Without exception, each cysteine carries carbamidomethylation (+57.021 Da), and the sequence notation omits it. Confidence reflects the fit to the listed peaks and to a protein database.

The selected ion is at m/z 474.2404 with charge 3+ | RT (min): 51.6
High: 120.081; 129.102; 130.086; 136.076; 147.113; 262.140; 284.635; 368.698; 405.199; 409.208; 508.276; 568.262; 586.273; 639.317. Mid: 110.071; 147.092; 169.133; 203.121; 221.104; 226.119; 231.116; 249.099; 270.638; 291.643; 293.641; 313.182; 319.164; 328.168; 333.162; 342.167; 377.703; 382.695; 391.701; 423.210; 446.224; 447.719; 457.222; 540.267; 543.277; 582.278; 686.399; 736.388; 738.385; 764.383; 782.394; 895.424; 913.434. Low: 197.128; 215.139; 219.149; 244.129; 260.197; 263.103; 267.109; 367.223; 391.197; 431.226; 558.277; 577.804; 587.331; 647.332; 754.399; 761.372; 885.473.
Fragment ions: b4-18 = 568.262, y1 = 147.113, y3 = 409.208, y2 = 262.140, y1-18 = 129.102, y5 = 639.317, imm(F) = 120.081, y1-17 = 130.086, imm(Y) = 136.076, y4 = 508.276, b4 = 586.273, b4-18^2+ = 284.635, b3-18 = 405.199, internal VM = 231.116, internal VM-28 = 203.121, b6-18 = 764.383, b5^2+ = 342.167, internal PV-28 = 169.133, imm(H) = 110.071, b6 = 782.394, b3 = 423.210, b6^2+ = 391.701, b7 = 913.434, b4^2+ = 293.641, b2-18 = 249.099, internal PVM = 328.168, b7^2+ = 457.222, b7-18 = 895.424, b5-18^2+ = 333.162, b6-18^2+ = 382.695, y6 = 738.385, a6 = 754.399, a4 = 558.277, internal PV = 197.128, internal FD = 263.103, b2 = 267.109, y2-18 = 244.129, y9^2+ = 577.804, y3-18 = 391.197, y10^3+ = 431.226
First choice: EHRYPVMVFDK
Conf.: very high, 99%
Runners-up: n/a
Modified residues: none
Elemental formula: C65H97N17O17S
Mass error: +1.7 ppm
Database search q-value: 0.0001
Protein: UbiD family decarboxylase (GQ588_10250, A0A857DJ56)
Protein positions: 41-51
Observed mass: 1419.699 Da
Order taken from the database: none

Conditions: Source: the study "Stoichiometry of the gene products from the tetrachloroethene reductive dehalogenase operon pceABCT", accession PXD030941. The sample was obtained from Dehalobacter restrictus. For digestion, trypsin was used. Fragment spectra were generated by HCD and measured on Orbitrap Exploris 480.